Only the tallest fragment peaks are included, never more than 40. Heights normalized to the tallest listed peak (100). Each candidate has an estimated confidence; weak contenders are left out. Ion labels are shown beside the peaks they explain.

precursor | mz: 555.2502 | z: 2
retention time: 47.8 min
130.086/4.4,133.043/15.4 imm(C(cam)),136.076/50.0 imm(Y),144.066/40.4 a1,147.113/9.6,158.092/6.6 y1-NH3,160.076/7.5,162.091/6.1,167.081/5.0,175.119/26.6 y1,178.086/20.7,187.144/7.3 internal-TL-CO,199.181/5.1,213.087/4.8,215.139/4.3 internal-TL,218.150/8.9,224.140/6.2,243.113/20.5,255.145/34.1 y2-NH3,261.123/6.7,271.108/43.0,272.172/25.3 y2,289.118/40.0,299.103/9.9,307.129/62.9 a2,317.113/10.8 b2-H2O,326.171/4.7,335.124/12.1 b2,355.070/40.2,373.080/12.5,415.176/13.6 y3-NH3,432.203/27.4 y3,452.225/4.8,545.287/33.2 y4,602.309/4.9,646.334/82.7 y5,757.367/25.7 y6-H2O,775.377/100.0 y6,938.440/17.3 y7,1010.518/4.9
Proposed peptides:
1. (ac)-EYETLC(cam)PR: 99%
Mods: acetylation on the N-terminus and carbamidomethylation on C6; Molecular formula: C47H72N12O17S; Theoretical neutral mass: 1108.4859 Da; Protein match: Fibrillin-2 (FBN2, P35556); Position in protein: 1047-1054; Taxon: Homo sapiens; Stretches of unproven order: none

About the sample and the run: Derived from Homo sapiens. Digestion of the proteins employed trypsin. Note that fragmentation was by HCD.